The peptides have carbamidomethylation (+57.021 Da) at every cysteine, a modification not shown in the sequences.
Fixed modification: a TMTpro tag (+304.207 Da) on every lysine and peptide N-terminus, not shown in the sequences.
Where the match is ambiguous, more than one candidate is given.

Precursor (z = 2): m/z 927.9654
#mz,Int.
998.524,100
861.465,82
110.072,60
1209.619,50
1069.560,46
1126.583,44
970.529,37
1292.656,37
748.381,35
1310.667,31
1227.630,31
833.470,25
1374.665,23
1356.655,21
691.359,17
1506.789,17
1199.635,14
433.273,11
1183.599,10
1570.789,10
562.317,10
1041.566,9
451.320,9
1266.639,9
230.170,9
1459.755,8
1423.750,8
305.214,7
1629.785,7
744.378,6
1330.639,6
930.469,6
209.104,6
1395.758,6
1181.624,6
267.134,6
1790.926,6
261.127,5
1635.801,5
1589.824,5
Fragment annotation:
mz,ion
267.134,y2 +TF
433.273,b1 +Q
562.317,b2 +E
691.359,b3 +E
748.381,b4 +G
861.465,b5 +L
998.524,b6 +H
1069.560,b7 +A
1126.583,b8 +G
1227.630,b9 +T
1374.665,b10 +M[Oxidation]
744.378,b11(2+) +L
930.469,y9-CH4SO
1209.619,b9-H2O
1310.667,b10-CH4SO
1356.655,b10-H2O
1423.750,b11-CH4SO
1570.789,b12-H2O
833.470,a5
970.529,a6
1041.566,a7
1199.635,a9
209.104,int HA
261.127,int M[Oxidation]L
110.072,imm(H)
305.214,whole tag
Peptide matches:
- QEEGLHAGTM[Oxidation]LTTF	very strong
Theoretical neutral mass: 1853.9154 Da | Mass error: +0.5 ppm | Protein match: Cadherin-2 (CDH2, P19022) | Location: 506-519 | Protein's organism: Homo sapiens

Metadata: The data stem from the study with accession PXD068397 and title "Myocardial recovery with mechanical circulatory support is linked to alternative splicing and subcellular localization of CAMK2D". The biological material was derived from Homo sapiens. Protease for the digest: trypsin. The peptides were measured on Q Exactive HF-X. Note that fragments of known charge are reported as if singly charged.